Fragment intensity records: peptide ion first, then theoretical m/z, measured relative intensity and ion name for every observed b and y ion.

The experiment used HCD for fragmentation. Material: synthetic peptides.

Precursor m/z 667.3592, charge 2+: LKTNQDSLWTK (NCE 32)
147.1128[0.301] = y1
242.1863[0.472] = b2
248.1605[0.461] = y2
343.2340[0.072] = b3
434.2398[0.392] = y3
547.3239[0.076] = y4
594.3064[0.039] = b10(2+)
610.8171[0.473] = y10(2+)
634.3559[0.249] = y5
749.3828[0.135] = y6
787.3945[0.118] = b7
877.4414[0.096] = y7
900.4785[0.101] = b8
991.4843[0.277] = y8
1086.5579[0.072] = b9
1092.5320[1.000] = y9
1187.6055[0.055] = b10

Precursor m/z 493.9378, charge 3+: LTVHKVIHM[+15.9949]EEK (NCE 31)
147.1128[0.325] = y1
215.1390[0.297] = b2
276.1554[0.202] = y2
345.1498[0.114] = y5(2+)
401.6918[0.053] = y6(2+)
515.2735[0.270] = y8(2+)
552.2334[0.117] = y4
583.8030[1.000] = y9(2+)
602.8290[0.232] = b10(2+)
633.3372[0.849] = y10(2+)
667.3503[0.075] = b11(2+)
678.4297[0.064] = b6
683.8610[0.801] = y11(2+)
802.3763[0.322] = y6
901.4448[0.271] = y7
1029.5398[0.111] = y8

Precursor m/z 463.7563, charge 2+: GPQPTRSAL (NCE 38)
132.1019[0.021] = y1
155.0815[0.206] = b2
203.1390[0.005] = y2
283.1401[0.039] = b3
322.6899[0.008] = y6(2+)
435.2456[0.004] = y8(2+)
446.2722[0.026] = y4
547.3198[0.051] = y5
644.3726[1.000] = y6
772.4312[0.116] = y7

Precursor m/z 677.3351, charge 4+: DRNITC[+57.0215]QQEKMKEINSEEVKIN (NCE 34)
133.0608[1.000] = y1
246.1448[0.444] = y2
272.1353[0.220] = b2
300.6586[0.222] = b5(2+)
374.2398[0.533] = y3
380.6740[0.065] = b6(2+)
386.1783[0.244] = b3
444.7032[0.076] = b7(2+)
473.3082[0.269] = y4
499.2623[0.700] = b4
508.7325[0.087] = b8(2+)
554.5960[0.158] = b13(3+)
564.2942[0.047] = y14(3+)
573.2538[0.047] = b9(2+)
592.2906[0.087] = b14(3+)
600.3100[0.943] = b5
602.3508[0.322] = y5
630.3050[0.098] = b15(3+)
637.3013[0.077] = b10(2+)
702.8215[0.228] = b11(2+)
717.3689[0.047] = y12(2+)
731.3934[0.136] = y6
745.3441[0.170] = b18(3+)
766.8690[0.118] = b12(2+)
778.3669[0.110] = b19(3+)
818.4254[0.232] = y7
887.9324[0.161] = b14(2+)
888.3992[0.397] = b7
932.4683[0.089] = y8
944.9539[0.062] = b15(2+)
1016.4578[0.106] = b8
1052.9911[0.053] = b17(2+)
1117.5125[0.114] = b18(2+)
1145.5004[0.149] = b9

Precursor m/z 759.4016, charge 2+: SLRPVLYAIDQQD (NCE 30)
134.0448[0.058] = y1
201.1234[0.025] = b2
262.1034[0.607] = y2
357.2245[0.273] = b3
390.1619[0.096] = y3
415.2502[0.120] = b7(2+)
450.7687[0.361] = b8(2+)
505.1889[0.107] = y4
507.3108[0.084] = b9(2+)
553.3456[0.138] = b5
564.8242[0.040] = b10(2+)
618.2729[0.037] = y5
628.8535[0.031] = b11(2+)
666.4297[0.425] = b6
689.3101[0.042] = y6
692.8828[0.114] = b12(2+)
829.4930[0.621] = b7
852.3734[0.030] = y7
900.5302[1.000] = b8
1013.6143[0.999] = b9
1128.6411[0.755] = b10
1161.5786[0.019] = y10
1256.6997[0.446] = b11
1317.6797[0.017] = y11

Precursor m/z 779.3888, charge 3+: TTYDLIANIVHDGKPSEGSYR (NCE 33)
175.1190[0.103] = y1
203.1026[0.560] = b2
398.1852[0.059] = y7(2+)
481.1929[0.306] = b4
482.2358[0.147] = y4
548.2569[0.070] = y10(2+)
594.2770[0.102] = b5
616.7864[0.305] = y11(2+)
666.3206[0.204] = y12(2+)
698.3104[0.065] = y6
707.3541[0.037] = b13(2+)
707.3610[0.037] = b6
722.8626[0.139] = y13(2+)
779.8840[0.517] = y14(2+)
795.3632[0.760] = y7
815.4026[1.000] = y15(2+)
863.4440[0.086] = b16(2+)
871.9446[0.717] = y16(2+)
923.4581[0.056] = y8
928.4867[0.281] = y17(2+)
980.4796[0.387] = y9
986.0002[0.418] = y18(2+)
1067.5319[0.396] = y19(2+)
1095.5065[0.266] = y10
1232.5654[0.397] = y11
1331.6339[0.188] = y12
1558.7609[0.050] = y14
1629.7980[0.051] = y15

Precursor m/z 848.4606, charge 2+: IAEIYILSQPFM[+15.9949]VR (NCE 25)
175.1190[0.057] = y1
185.1284[0.090] = b2
274.1874[0.055] = y2
314.1711[0.373] = b3
421.2228[0.034] = y3
427.2551[0.193] = b4
497.2629[0.005] = y8(2+)
568.2912[0.021] = y4
590.3184[0.438] = b5
635.3367[0.018] = y10(2+)
665.3439[1.000] = y5
691.8787[0.009] = y11(2+)
703.4025[0.491] = b6
756.4000[0.012] = y12(2+)
793.4025[0.308] = y6
816.4866[0.216] = b7
880.4346[0.740] = y7
903.5186[0.053] = b8
993.5186[0.542] = y8
1031.5771[0.082] = b9
1106.6027[0.268] = y9
1269.6660[0.260] = y10
1382.7501[0.029] = y11

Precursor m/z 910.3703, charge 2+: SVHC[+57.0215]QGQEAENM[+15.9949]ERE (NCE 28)
304.1616[0.079] = y2
324.1666[0.422] = b3
484.1973[0.207] = b4
580.2396[0.059] = y4
612.2559[0.183] = b5
694.2719[0.061] = b12(2+)
694.2825[0.061] = y5
748.7906[0.069] = y12(2+)
817.3201[1.000] = y13(2+)
823.3251[0.080] = y6
894.3622[0.117] = y7
926.3785[0.108] = b8
997.4156[0.090] = b9
1023.4048[0.099] = y8
1208.4849[0.200] = y10
1336.5433[0.227] = y11
1496.5740[0.255] = y12

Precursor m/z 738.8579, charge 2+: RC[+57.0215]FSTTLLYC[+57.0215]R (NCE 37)
175.1190[1.000] = y1
317.1390[0.078] = b2
335.1496[0.126] = y2
498.2129[0.151] = y3
571.7868[0.082] = b9(2+)
611.2970[0.185] = y4
652.2872[0.044] = b5
724.3810[0.154] = y5
753.3348[0.416] = b6
825.4287[0.125] = y6
866.4189[0.578] = b7
926.4764[0.158] = y7
979.5030[0.507] = b8
1013.5084[0.355] = y8
1142.5663[0.223] = b9
1160.5769[0.456] = y9
1302.5969[0.071] = b10
1320.6075[0.417] = y10